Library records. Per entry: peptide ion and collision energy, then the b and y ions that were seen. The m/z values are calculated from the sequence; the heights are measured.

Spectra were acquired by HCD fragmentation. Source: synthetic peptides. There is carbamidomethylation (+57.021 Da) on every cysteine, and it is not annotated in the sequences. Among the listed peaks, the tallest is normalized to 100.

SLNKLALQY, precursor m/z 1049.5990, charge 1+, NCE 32
201.123	31	b2
310.140	5	y2
315.166	22	b3
423.224	2	y3
443.261	28	b4
556.345	100	b5
627.382	76	b6
735.440	10	y6
740.466	31	b7
849.483	3	y7
868.525	8	b8

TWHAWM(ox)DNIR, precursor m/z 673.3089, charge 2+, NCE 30
175.119	8	y1
288.134	5	b2
402.246	12	y3
425.193	39	b3
496.230	16	b4
517.273	5	y4
529.745	100	y8^2+
622.785	7	y9^2+
664.308	15	y5
682.310	3	b5
850.388	35	y6
921.425	45	y7
1058.484	21	y8

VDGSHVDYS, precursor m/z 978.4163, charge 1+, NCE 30
496.215	100	b5
595.283	48	b6
620.267	18	y5
710.310	65	b7
764.321	14	y7
873.374	18	b8